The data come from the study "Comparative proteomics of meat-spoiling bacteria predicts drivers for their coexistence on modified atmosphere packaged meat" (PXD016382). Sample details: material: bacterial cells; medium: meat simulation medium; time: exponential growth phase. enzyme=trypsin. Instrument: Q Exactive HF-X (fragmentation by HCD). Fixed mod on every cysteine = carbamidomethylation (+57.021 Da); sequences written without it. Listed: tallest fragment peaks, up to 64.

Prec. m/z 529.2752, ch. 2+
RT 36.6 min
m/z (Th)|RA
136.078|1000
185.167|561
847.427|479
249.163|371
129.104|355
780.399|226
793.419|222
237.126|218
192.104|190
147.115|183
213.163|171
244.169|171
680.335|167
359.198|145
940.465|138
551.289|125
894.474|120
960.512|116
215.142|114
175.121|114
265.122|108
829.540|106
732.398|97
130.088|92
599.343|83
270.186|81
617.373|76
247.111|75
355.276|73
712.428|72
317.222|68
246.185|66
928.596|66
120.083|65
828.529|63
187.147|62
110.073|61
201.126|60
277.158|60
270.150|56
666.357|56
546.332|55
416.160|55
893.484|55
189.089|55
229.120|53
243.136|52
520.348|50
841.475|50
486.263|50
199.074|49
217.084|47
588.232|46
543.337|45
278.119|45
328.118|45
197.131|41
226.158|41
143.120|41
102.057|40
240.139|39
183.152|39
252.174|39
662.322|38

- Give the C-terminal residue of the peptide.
  Lysine (K)

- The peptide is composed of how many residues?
  9 amino acid residues.

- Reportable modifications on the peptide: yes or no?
  No.

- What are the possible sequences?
  YTIEYGSPK (confidence 90%)

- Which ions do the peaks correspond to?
  m/z 102.06: imm. E
m/z 129.10: y1-H2O
m/z 130.09: y1-NH3
m/z 136.08: imm. Y
m/z 147.12: y1
m/z 226.16: y2-H2O
m/z 237.13: a2
m/z 244.17: y2
m/z 247.11: b2-H2O
m/z 265.12: b2
m/z 551.29: y5
m/z 662.32: y6-H2O
m/z 680.34: y6
m/z 793.42: y7
m/z 894.47: y8

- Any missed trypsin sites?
  No missed sites.